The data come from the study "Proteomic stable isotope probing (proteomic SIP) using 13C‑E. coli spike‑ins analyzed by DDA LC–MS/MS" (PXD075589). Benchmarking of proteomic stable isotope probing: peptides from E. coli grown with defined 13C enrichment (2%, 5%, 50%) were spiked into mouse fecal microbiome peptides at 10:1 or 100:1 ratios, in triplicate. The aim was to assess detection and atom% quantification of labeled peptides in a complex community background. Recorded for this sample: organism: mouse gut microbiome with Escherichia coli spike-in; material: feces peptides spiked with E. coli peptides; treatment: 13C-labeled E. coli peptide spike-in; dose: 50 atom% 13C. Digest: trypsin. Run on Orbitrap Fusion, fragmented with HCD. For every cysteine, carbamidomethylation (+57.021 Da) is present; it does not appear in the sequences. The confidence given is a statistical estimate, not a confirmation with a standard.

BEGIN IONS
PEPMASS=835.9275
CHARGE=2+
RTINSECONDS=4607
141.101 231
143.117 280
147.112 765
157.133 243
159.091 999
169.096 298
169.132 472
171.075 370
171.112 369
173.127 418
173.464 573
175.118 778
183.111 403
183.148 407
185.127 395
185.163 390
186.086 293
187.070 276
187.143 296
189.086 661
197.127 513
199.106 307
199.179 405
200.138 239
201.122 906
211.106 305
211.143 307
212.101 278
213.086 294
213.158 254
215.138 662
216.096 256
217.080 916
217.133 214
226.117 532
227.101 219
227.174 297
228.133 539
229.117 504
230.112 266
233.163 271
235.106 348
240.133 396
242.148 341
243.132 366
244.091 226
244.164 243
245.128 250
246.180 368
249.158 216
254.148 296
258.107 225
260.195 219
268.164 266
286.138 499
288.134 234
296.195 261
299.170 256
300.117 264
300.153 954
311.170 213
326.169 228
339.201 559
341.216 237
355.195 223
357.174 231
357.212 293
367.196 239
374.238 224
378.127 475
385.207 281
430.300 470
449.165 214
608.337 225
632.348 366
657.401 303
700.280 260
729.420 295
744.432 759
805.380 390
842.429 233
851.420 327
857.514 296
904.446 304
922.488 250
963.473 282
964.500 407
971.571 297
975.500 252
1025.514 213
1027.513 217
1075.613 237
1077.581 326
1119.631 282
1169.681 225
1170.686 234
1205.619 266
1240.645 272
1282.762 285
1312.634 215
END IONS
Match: ADLMYLLQDYANIK
Reliability: probable
Theoretical neutral mass: 1669.8385 Da; Precursor mass error: +1.1 ppm; Intensity explained: 12%; Bond coverage: 10 of 13; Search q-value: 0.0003; Precursor neutral mass: 1669.840 Da; Residues the ladder does not order: A1-D2, Q8-D9, Y10-A11
Fragment annotation: {"y1": 147.11, "b2": 187.07, "y2": 260.20, "b3": 300.15, "y3-17": 357.21, "y3": 374.24, "y5": 608.34, "y7": 851.42, "y8": 964.50, "y9": 1077.58, "y10": 1240.65}